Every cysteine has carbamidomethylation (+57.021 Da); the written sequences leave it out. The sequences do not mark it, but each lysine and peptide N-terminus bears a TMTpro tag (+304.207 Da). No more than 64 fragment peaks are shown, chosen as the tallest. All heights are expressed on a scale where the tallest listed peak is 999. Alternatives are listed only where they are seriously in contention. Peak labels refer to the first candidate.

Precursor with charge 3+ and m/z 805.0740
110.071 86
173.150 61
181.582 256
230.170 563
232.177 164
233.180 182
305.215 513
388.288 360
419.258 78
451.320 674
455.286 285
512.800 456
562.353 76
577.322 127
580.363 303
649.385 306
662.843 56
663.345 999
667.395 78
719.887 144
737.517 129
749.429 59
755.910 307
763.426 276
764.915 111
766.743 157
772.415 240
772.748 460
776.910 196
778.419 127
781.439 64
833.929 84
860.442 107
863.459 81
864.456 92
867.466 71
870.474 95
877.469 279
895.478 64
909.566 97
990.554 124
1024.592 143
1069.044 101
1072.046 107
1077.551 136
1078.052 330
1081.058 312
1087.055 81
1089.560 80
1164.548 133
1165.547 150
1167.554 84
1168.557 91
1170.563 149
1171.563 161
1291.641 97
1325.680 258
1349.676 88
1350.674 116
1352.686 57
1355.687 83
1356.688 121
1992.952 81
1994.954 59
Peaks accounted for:
663.35  b_7²⁺
451.32  y_1
305.22  cleaved tag
772.75  precursor-H3PO4³⁺ M+1
512.80  b_4²⁺
649.39  y_3-H3PO4
580.36  y_2
455.29  b_3²⁺
877.47  y_5-H3PO4
763.43  y_4-H3PO4
1325.68  b_7
772.42  precursor-H3PO4³⁺
776.91  b_9²⁺
719.89  b_8²⁺
1024.59  b_4
737.52  b_1
577.32  b_5²⁺
990.55  y_6-H3PO4
909.57  b_3
1291.64  y_9-H3PO4
833.93  b_10²⁺
562.35  y_2-H2O
Sequence: KGDDEGDINNS[Phospho]EK
Confidence in the match: 99%
PTMs: phosphorylation on S11; Formula: C79[13C]21H165N20[15N]6O39P; Matched intensity: 52%; Backbone bonds with an ion: 10 of 12; Organism: Plasmodium falciparum; Order not shown by the fragments: G2-D3, G6-D7

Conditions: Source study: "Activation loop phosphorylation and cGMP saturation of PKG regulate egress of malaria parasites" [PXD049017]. Sample source (organism): Plasmodium falciparum 3D7. The sample: strain: 3D7; material: schizonts; treatment: compound 2 for 2 h then washout for 15 min; extract: phosphopeptides (SMOAC TiO2 and Fe-NTA), high pH reversed-phase fraction; tmt mix: PKG-GFP control, pkg T695A and pkg T695E lines (rapamycin treated), 3 biological x 2 technical replicates; fraction: 4. Enzymatic digestion was performed using trypsin. The peptide ions were fragmented by HCD; the mass spectrometer was Orbitrap Eclipse.